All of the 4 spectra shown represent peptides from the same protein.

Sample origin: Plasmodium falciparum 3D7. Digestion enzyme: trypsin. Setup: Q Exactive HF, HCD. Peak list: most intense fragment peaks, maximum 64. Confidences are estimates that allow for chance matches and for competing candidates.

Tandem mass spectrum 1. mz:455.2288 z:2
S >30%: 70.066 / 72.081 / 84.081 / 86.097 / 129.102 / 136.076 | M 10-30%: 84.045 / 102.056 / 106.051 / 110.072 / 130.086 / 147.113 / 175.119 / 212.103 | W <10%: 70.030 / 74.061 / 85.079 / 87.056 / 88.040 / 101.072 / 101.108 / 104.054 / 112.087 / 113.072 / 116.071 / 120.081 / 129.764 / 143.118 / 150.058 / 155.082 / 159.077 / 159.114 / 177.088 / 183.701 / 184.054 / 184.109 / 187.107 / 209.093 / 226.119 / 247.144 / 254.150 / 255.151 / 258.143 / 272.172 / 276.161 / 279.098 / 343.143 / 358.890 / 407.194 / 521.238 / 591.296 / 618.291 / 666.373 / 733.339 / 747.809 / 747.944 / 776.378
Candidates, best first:
- KYPNMEK | 98%
Peak labels:
70.066	Imm-P
84.045	Imm-E-18
84.081	Imm-K-17
87.056	Imm-N
101.108	a1
102.056	Imm-E
104.054	Imm-M
129.102	y1-18
130.086	y1-17
136.076	Imm-Y
147.113	y1
258.143	y2-18
407.194	y3
521.238	y4
618.291	y5

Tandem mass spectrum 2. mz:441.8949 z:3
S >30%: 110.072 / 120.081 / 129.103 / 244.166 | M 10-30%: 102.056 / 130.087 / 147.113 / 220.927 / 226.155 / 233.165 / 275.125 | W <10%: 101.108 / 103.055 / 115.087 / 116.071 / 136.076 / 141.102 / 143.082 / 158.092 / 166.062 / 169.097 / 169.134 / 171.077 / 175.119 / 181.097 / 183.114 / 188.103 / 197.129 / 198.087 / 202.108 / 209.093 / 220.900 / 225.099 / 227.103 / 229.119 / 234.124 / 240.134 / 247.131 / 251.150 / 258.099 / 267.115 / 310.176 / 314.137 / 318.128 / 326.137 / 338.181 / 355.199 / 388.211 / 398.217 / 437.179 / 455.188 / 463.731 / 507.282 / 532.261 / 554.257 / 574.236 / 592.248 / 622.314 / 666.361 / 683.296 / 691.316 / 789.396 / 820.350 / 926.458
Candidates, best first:
- FIHHSTEVEPK | 99%
Peak labels:
101.108	Imm-K
102.056	Imm-E
110.072	Imm-H
120.081	Imm-F
129.103	y1-18
130.087	y1-17
147.113	y1
209.093	internal EP-18
225.099	internal HS
226.155	y2-18
227.103	internal EP
229.119	internal EV
233.165	a2
244.166	y2
247.131	internal HH-28
251.150	internal IH
275.125	internal HH
318.128	internal STE
355.199	y3-18
388.211	internal IHH
398.217	b3
455.188	internal HSTE
463.731	y8^2
532.261	y9^2
622.314	b5
789.396	y7
926.458	y8

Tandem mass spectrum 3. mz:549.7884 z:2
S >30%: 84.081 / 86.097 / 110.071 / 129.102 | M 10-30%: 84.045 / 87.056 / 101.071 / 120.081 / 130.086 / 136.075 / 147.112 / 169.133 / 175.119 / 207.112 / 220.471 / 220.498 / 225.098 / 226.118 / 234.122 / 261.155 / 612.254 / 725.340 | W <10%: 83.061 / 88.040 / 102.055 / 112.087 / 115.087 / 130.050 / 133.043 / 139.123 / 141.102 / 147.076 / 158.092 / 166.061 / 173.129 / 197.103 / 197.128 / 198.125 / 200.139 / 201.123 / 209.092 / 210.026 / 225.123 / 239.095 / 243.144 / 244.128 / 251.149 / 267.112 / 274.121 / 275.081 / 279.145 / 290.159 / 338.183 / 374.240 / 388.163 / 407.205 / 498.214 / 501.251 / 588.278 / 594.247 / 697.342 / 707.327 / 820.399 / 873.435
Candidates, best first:
- HSLC[Carbamidomethyl]NLLNK | 99%
Peak labels:
84.081	Imm-K-17
86.097	Imm-L/I
87.056	Imm-N
110.071	Imm-H
129.102	y1-18
130.086	y1-17
133.043	Imm-C(cam)
147.112	y1
173.129	internal SL-28
197.103	a2
201.123	internal SL
225.098	b2
243.144	y2-18
244.128	y2-17
261.155	y2
274.121	internal LC[Carbamidomethyl]
275.081	internal C[Carbamidomethyl]N
338.183	b3
374.240	y3
388.163	internal LC[Carbamidomethyl]N
498.214	b4
501.251	internal LC[Carbamidomethyl]NL
594.247	b5-18
612.254	b5
697.342	a6
707.327	b6-18
725.340	b6

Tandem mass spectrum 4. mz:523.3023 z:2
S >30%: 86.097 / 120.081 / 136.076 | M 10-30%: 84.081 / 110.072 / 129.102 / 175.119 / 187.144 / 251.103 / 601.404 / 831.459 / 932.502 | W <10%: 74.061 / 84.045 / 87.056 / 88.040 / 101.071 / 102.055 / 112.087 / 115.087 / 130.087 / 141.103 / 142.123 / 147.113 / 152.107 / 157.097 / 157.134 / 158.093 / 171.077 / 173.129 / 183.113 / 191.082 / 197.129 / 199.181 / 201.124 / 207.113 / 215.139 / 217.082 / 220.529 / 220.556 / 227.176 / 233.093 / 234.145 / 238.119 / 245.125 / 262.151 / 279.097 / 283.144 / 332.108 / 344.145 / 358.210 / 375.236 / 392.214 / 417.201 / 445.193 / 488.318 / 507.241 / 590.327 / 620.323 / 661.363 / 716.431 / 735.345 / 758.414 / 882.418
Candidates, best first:
- ITDDIIISR | 90%
Peak labels:
74.061	Imm-T
86.097	Imm-L/I
88.040	Imm-D
112.087	Imm-R-17
158.093	y1-17
173.129	internal IS-28
175.119	y1
183.113	internal IS-18
187.144	a2
197.129	b2-18
199.181	internal II-28
201.124	internal IS
215.139	b2
217.082	internal TD
227.176	internal II
245.125	y2-17
262.151	y2
332.108	internal TDD
344.145	internal DDI
358.210	y3-17
375.236	y3
417.201	a4
445.193	b4
488.318	y4
601.404	y5
716.431	y6
831.459	y7
932.502	y8

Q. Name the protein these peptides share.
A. HECT-type E3 ubiquitin transferase (PF3D7_0826100, Q8IB94).